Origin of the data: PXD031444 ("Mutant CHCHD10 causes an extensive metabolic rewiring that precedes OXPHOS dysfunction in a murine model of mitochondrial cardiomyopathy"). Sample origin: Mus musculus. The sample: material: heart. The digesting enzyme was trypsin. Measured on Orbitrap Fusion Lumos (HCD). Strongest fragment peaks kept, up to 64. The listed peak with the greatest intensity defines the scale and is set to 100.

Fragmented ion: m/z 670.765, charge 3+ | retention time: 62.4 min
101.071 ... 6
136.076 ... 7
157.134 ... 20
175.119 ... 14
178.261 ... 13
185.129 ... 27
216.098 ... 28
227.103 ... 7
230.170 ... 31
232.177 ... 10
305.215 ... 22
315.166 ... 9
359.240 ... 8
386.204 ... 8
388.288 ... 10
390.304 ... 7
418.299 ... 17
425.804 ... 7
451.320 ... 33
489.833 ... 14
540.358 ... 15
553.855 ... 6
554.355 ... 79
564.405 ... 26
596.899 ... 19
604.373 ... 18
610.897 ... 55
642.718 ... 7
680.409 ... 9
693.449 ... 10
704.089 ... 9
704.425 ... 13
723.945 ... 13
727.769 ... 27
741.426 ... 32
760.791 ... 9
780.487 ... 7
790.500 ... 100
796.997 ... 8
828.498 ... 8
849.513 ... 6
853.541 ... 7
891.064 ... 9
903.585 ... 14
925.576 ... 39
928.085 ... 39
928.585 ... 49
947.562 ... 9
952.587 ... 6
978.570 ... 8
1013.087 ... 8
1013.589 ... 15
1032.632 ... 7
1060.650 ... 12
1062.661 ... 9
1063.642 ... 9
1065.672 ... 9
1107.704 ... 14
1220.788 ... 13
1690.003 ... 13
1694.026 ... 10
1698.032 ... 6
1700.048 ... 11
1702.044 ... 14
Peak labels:
101.071,imm Q
305.215,whole tag
390.304,a1
418.299,b1
425.804,b2 2+
451.320,y1
489.833,b3 2+
554.355,b4 2+
564.405,y2
610.897,b5 2+
693.449,y3
723.945,b7 2+
780.487,b8 2+
790.500,y4
796.997,y8 2+
903.585,y5
1032.632,y6
1107.704,b4
1220.788,b5
Ranked matches:
1) (tmtpro)-LK(tmtpro)QELPELK(tmtpro)	near certain
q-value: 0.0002 | Precursor neutral mass: 2009.273 Da | Order not shown by the fragments: none